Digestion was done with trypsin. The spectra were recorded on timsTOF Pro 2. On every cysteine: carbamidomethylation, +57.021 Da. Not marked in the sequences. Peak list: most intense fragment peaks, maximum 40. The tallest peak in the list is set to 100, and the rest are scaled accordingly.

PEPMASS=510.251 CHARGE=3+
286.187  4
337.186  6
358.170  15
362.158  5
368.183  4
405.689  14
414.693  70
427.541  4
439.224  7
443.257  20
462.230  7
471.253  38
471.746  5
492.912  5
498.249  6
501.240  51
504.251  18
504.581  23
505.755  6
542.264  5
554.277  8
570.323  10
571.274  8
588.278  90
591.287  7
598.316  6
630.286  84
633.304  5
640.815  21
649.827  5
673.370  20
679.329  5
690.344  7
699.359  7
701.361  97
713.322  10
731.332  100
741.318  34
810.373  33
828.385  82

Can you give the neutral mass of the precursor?
Neutral mass = 3 × (m/z − 1.00728) = 1527.731 Da.

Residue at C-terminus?
That is arginine (R).

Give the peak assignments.
y3 +YYR = 501.24 | y4 +E = 630.29 | y5 +T = 731.33 | y6 +P = 828.39 | y6^2 = 414.69 | y11^2 = 649.83 | y12^2 +V = 699.36 | b6 = 588.28 | b7 +I = 701.36 | y5-18 = 713.32 | y6-18 = 810.37 | y6-18^2 = 405.69 | y7-18^2 = 462.23 | y11-18^2 = 640.82 | y12-18^2 = 690.34 | b10-18^2 = 505.76 | a7 = 673.37 | precursor-18^3 = 504.25 | precursor-17^3 = 504.58 | int(KGGD) = 358.17

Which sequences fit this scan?
MVKGGDIPTEYYR (confidence 99%)

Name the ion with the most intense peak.
m/z 731.332 is due to y5, that is, the last 5 residues (TEYYR), charge 1+.

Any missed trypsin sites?
1: after K3.

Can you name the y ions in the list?
y3, y4, y5, y6, y11 and y12.

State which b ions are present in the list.
b6 and b7.